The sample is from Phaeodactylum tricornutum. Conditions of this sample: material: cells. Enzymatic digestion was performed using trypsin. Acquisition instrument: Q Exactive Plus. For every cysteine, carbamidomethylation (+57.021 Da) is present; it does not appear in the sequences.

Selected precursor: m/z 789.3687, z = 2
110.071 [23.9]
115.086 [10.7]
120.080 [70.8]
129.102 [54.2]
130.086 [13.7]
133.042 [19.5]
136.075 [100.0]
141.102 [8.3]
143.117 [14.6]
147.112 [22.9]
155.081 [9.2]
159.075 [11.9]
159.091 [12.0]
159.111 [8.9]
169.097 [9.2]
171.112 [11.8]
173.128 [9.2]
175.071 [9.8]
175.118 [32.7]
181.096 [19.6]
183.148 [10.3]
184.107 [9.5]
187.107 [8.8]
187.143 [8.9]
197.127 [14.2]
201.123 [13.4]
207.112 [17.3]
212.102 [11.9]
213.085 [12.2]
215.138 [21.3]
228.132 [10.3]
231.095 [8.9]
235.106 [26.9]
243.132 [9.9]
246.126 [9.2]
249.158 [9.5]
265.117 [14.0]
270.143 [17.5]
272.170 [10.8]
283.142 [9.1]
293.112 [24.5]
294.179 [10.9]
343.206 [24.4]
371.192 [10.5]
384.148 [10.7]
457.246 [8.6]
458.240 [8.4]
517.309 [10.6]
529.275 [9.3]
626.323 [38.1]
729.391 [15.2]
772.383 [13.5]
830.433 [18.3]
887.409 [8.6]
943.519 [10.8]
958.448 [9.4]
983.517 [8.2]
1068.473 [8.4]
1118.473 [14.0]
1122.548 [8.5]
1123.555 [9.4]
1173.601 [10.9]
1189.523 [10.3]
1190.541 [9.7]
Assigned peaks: {"120.080": "immonium F", "129.102": "y_1-H2O", "130.086": "y_1-NH3", "133.042": "immonium C(cam)", "136.075": "immonium Y", "147.112": "y_1", "175.071": "b_2", "270.143": "b_3-H2O", "294.179": "y_2", "371.192": "b_4-H2O", "457.246": "y_3", "772.383": "y_6", "887.409": "y_7", "958.448": "y_8", "1118.473": "y_9", "1189.523": "y_10"}
Best match: SSLTACADSDLYFK 0.90
Mods: only the fixed ones; Calculated mass: 1576.7079 Da; Share of listed intensity explained: 38%; Protein match: Uncharacterized protein (PHATRDRAFT_37959, B7G4J1); Stretches of unproven order: L3-T4, S9-L11